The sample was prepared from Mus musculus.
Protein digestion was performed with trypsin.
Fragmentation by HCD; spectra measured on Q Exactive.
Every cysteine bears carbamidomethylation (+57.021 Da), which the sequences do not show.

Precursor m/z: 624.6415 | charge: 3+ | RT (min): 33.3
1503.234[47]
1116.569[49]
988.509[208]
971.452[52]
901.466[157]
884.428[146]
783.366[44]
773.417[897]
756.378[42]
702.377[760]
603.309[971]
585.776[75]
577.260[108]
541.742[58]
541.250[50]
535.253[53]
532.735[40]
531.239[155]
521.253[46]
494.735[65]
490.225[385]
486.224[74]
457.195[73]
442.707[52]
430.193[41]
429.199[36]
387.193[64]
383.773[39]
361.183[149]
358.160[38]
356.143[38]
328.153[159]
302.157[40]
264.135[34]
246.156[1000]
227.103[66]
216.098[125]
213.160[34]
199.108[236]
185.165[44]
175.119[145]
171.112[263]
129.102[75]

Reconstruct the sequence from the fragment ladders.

The 3+ precursor ion, m/z 624.6415, has neutral mass 1870.903 Da.

From the C-terminus, the y series, with water plus one proton (19.018) as its origin:
y1 175.119: +156.101 = R
y2 246.156: +71.037 = A
y3 361.183: +115.027 = D
y4 490.225: +129.042 = E
y5 603.309: +113.084 = L/I
y6 702.377: +99.068 = V
y7 773.417: +71.040 = A
y8 901.466: +128.049 = Q
y9 988.509: +87.043 = S
y10 1116.569: +128.060 = Q
What is left from the last y ion to MH+: 755.34 = an unassigned stretch

b ions in order from the N-terminus, measured from a proton (1.007):
b2 199.108: +198.101 = a gap that could be P + T
b3 328.153: +129.045 = E
b4 457.195: +129.042 = E
b? 884.428: +427.233 = an unassigned stretch
b? 971.452: +87.024 = S

b 457.195 plus y 1116.569 differs from the neutral mass plus two protons by 299.15 = a gap that could be L/I + W

Combined: [gap 198.101]EE[gap 299.15]QSQAVLEDAR. These steps give only the mass of each gap. L = Leu or Ile.

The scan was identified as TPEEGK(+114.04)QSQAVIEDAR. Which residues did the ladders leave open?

TP weighs 198.100, for the gap of 198.101.
GK(+114.04) weighs 299.159, for the gap of 299.15.
Peptide mass: 1870.902 Da (calculated).

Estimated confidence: confident, 99%
Ion assignments: {"y1": 175.12, "y2": 246.16, "y3": 361.18, "y4": 490.23, "y5": 603.31, "y5²⁺": 302.16, "y6": 702.38, "y7": 773.42, "y8": 901.47, "y9": 988.51, "y10": 1116.57, "b2": 199.11, "b3": 328.15, "b4": 457.20, "b7": 884.43, "b7²⁺": 442.71, "b8": 971.45, "b8²⁺": 486.22, "b10²⁺": 585.78, "b13²⁺": 756.38, "b9-H2O²⁺": 541.25, "b9-NH3²⁺": 541.74, "b10-NH3²⁺": 577.26, "a2": 171.11, "a4": 429.20, "int VI-CO": 185.17, "int VI": 213.16, "int QS": 216.10, "int PE": 227.10, "int PEE": 356.14, "int IED": 358.16, "int PEEGK(+114.04)Q": 783.37}